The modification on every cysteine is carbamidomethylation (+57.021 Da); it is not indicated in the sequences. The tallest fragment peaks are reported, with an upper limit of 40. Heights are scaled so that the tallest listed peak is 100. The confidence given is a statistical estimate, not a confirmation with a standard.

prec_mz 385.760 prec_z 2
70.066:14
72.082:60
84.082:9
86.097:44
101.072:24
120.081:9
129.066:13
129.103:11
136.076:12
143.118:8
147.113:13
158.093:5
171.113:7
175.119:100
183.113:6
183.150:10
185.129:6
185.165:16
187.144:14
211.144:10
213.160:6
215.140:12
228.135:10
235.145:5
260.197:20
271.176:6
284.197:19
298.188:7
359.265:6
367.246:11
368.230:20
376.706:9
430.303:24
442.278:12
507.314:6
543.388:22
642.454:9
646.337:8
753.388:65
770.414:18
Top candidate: GAVIAVLK
How sure: near certain
Runners-up: none found
Monoisotopic mass: 769.5062 Da | Bonds covered: 6 of 7 | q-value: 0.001 | Protein's organism: Sordaria macrospora | Neutral mass: 769.505 Da | Order not fixed by the main ion series: G1-A2
Peaks accounted for:
70.066:14 [?]
72.082:60 [imm. V]
84.082:9 [imm. K-NH3]
86.097:44 [imm. L/I]
101.072:24 [a2]
120.081:9 [?]
129.066:13 [b2]
129.103:11 [y1-H2O]
136.076:12 [?]
143.118:8 [?]
147.113:13 [y1]
158.093:5 [?]
171.113:7 [?]
175.119:100 [?]
183.113:6 [?]
183.150:10 [?]
185.129:6 [?]
185.165:16 [?]
187.144:14 [?]
211.144:10 [?]
213.160:6 [?]
215.140:12 [?]
228.135:10 [b3]
235.145:5 [?]
260.197:20 [y2]
271.176:6 [?]
284.197:19 [int AVI]
298.188:7 [?]
359.265:6 [y3]
367.246:11 [?]
368.230:20 [?]
376.706:9 [?]
430.303:24 [y4]
442.278:12 [?]
507.314:6 [?]
543.388:22 [y5]
642.454:9 [y6]
646.337:8 [?]
753.388:65 [?]
770.414:18 [?]

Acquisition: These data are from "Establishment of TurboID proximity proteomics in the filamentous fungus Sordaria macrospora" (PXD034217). This sample is of Sordaria macrospora origin. Conditions of this sample: material: mycelium; medium: Sordaria Westergaard's medium with 50 nM biotin and 40 mg/L arginine; time: 4 days growth; treatment: biotin boost 10 µM, 30 min; extract: biotin affinity purification (Strep-Tactin). Cleaved with trypsin. Instrument | Q Exactive HF. These are deconvoluted peaks, so an ion of higher charge, the precursor included, can appear at its 1+ m/z.